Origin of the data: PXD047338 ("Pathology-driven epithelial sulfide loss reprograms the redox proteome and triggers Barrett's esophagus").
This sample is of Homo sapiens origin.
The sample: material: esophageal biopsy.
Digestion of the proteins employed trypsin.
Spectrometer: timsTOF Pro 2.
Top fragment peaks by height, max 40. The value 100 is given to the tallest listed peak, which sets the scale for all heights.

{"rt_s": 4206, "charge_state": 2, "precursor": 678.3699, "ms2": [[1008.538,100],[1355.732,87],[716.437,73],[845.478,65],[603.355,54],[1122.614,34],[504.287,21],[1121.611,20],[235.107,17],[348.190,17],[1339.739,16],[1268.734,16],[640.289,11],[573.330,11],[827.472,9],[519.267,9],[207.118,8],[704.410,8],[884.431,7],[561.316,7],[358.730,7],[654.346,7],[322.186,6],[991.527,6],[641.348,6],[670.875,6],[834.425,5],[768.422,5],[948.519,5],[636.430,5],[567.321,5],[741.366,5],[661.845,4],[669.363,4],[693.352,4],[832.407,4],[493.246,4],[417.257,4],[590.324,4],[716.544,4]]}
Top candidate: SFLYEIVSNKR
Confidence in the match: firm
Could also be: none
Modified residues: none
Precursor mass error: +0.6 ppm
Explained intensity: 73%
Species: Homo sapiens
Measured neutral mass: 1354.725 Da
Explained peaks:
235.11,b2
348.19,b3
417.26,y3
493.25,b4-H2O
504.29,y4
561.32,y9^2
603.36,y5
640.29,b5
669.36,parent-H2O^2
716.44,y6
827.47,y7-H2O
834.43,b7-H2O
845.48,y7
991.53,y8-NH3
1008.54,y8
1121.61,y9
1355.73,parent